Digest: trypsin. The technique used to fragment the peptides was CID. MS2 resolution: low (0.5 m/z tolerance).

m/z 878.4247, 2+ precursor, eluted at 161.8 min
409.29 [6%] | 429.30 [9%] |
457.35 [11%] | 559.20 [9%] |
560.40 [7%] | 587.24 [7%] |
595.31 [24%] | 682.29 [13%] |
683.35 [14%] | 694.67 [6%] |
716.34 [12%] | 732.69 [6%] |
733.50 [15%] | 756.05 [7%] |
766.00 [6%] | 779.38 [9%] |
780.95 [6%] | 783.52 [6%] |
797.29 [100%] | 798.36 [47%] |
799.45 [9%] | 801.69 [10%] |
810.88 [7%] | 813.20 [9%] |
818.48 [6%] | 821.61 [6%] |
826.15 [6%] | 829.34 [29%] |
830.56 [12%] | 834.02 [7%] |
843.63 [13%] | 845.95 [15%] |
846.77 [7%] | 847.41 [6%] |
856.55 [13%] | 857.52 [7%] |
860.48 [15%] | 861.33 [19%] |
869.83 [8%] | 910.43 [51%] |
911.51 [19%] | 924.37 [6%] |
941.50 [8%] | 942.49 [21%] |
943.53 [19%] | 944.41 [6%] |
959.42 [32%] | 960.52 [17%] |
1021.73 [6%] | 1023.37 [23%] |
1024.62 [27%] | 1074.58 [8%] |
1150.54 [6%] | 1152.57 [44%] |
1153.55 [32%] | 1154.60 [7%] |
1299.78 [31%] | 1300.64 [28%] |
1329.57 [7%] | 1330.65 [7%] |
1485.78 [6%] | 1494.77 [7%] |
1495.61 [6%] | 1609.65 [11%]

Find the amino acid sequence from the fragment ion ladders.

The precursor m/z of 878.4247 at charge 2+ translates to a neutral mass of 1754.835 Da.

y ladder, starting at 19.018 for water plus a proton, read from the C-terminus:
y ion 409.29: +390.27 = a stretch of undetermined residues
y ion 595.31: +186.02 = W
y ion 682.29: +86.98 = S
y ion 797.29: +115.00 = D
y ion 910.43: +113.14 = L/I
y ion 1023.37: +112.94 = L/I
y ion 1152.57: +129.20 = E
y ion 1299.78: +147.21 = F
y ion 1485.78: +186.00 = W
What is left from the last y ion to MH+: 270.06 = a gap (could be N + R, in either order)

Starting from a proton (1.007), the b series reads from the N-terminus:
b ion 457.35: +456.34 = a stretch of undetermined residues
b ion 733.50: +276.15 = a gap (could be E + F, or E + M(+15.99), or L/I + Y, in either order)
b ion 959.42: +225.92 = a gap (could be E + P, or L/I + L/I, in either order)
b ion 1074.58: +115.16 = D
b ion 1494.77: +420.19 = a stretch of undetermined residues
b ion 1609.65: +114.88 = D
Final b -> MH+ less water: 128.18 = K/Q

b 1494.77 plus y 409.29 differs from the neutral mass plus two protons by 147.21 = F

Combined: <gap 270.06>WFELLDSWFD(K/Q). These steps give only the mass of each gap. Mass does not tell L from I, so L stands for either.

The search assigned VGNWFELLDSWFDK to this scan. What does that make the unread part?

Gap 270.06 -> VGN (270.133)
Calculated mass 1754.830 Da; observed 1754.835 Da.

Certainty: near certain
Annotated peaks: 797.29 is y6; 910.43 is y7; 798.36 is y6 13C; 1152.57 is y9; 959.42 is b8; 1153.55 is y9 13C; 1299.78 is y10; 829.34 is b7-NH3; 1300.64 is y10 13C; 595.31 is y4; 1023.37 is y8; 942.49 is b8-NH3; 911.51 is y7 13C; 960.52 is b8 13C; 733.50 is b6; 682.29 is y5; 716.34 is b6-NH3; 457.35 is b4; 1609.65 is b13; 779.38 is y6-H2O; 429.30 is a4; 941.50 is b8-H2O; 1074.58 is b9; 587.24 is b5-NH3; 1494.77 is b12; 1330.65 is b11-NH3; 1329.57 is b11-H2O; 1495.61 is b12 13C; 818.48 is a7; 1485.78 is y11; 409.29 is y3